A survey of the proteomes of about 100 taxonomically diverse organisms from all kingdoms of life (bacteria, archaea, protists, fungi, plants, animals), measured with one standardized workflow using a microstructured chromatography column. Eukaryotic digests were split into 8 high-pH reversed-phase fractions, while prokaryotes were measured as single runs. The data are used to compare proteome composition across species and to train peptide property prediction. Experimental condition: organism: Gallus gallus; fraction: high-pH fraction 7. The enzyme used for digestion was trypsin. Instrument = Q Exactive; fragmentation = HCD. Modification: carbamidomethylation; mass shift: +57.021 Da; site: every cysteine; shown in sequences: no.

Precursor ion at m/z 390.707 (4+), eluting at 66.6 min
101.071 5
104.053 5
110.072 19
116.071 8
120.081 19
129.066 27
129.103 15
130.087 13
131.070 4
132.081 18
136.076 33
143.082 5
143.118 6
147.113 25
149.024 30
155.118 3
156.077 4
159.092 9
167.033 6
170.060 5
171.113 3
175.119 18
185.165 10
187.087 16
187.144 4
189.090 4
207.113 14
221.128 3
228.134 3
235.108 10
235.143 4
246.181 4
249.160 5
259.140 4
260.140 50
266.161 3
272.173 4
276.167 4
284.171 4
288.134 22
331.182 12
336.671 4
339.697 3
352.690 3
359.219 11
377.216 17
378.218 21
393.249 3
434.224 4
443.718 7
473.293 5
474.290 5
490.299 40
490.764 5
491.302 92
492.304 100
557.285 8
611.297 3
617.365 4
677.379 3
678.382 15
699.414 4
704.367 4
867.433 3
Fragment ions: 136.076 is imm. Y; 147.113 is y1; 110.072 is imm. H; 129.103 is y1-H2O; 207.113 is a2; 130.087 is y1-NH3; 235.108 is b2; 557.285 is y10++; 443.718 is y7++; 284.171 is y2; 336.671 is y5++; 266.161 is y2-H2O
Rank 1: AYVIGGLVDHNHHK
Estimated probability: 0.90
Mods: none | Calculated mass: 1558.8005 Da | Share of listed intensity explained: 19% | Backbone bonds with an ion: 6 of 13 | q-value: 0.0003 | Precursor neutral mass: 1558.799 Da